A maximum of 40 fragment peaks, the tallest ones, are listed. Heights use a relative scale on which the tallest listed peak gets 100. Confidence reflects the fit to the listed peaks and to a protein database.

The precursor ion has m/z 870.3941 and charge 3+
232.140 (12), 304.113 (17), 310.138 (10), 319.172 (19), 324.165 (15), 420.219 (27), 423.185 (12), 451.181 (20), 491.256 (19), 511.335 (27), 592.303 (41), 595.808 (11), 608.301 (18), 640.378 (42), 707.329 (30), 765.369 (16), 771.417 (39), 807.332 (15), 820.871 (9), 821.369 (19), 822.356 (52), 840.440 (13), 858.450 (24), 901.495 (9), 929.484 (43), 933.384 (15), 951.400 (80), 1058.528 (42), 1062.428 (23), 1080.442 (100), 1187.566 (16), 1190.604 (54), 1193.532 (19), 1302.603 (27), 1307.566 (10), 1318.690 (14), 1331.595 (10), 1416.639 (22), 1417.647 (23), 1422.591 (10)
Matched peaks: 232.140 -> y2+ +GR | 319.172 -> y3+ +S | 420.219 -> y4+ +T | 491.256 -> y5+ +A | 592.303 -> y6+ +T | 707.329 -> y7+ +D | 822.356 -> y8+ +D | 951.400 -> y9+ +E | 1080.442 -> y10+ +E | 1193.532 -> y11+ +L | 1307.566 -> y12+ +N | 1422.591 -> y13+ +D | 511.335 -> b4+ | 640.378 -> b5+ +E | 771.417 -> b6+ +M | 858.450 -> b7+ +S | 929.484 -> b8+ +A | 1058.528 -> b9+ +E | 1187.566 -> b10+ +E | 1302.603 -> b11+ +D | 1416.639 -> b12+ +N | 765.369 -> b13++ +L | 933.384 -> y9-H2O+ | 1062.428 -> y10-H2O+ | 840.440 -> b7-H2O+ | 821.369 -> b14-NH3++ | 901.495 -> a8+ | 1417.647 -> b12+ 13C
Suggested sequence: RQILEMSAEEDNLEEDDTATSGR - confident, 99%
Modified residues: none
Molecular formula: C103H169N31O46S
Precursor error: +1.8 ppm
Intensity explained: 80%
Bond coverage: 18 of 22
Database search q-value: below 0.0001
Observed mass: 2608.160 Da
Stretches of unproven order: R1-L4, G22-R23

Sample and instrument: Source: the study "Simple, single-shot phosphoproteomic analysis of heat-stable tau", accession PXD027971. Organisms in this study: Macaca mulatta and Rattus norvegicus. The sample: material: dorsolateral prefrontal cortex; time: 25.3 years of age; age group: aged; extract: heat-stable fraction, total lysate (unenriched). The protein sample was treated with trypsin for digestion. The measurements were made on Q Exactive.